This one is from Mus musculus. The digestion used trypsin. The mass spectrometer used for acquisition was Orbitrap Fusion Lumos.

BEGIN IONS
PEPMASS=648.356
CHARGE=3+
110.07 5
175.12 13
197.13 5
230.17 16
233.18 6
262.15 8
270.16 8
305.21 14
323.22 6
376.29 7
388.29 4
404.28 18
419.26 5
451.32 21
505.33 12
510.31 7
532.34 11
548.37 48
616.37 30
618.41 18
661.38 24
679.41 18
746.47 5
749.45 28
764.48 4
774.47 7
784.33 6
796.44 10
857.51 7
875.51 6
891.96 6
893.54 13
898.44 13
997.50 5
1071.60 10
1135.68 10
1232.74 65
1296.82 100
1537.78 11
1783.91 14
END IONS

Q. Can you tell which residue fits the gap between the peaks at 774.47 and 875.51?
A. They sit 101.04 apart, and that matches threonine (T) (residue mass 101.05).

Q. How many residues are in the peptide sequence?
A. It contains 15 residues.

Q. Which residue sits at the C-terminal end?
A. Arginine, written R.

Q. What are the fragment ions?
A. 175.12 y1 +R, 510.31 y4 +VHV, 898.44 y8, 997.50 y9 +V, 419.26 b1 +[+304.2071]-N, 532.34 b2 +L, 661.38 b3 +E, 774.47 b4 +L, 875.51 b5 +T, 857.51 b5-H2O, 746.47 a4, 110.07 immonium H, 305.21 whole tag

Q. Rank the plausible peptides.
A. [+304.2071]-NLELTAVEGSDVHVR
Conf.: 99%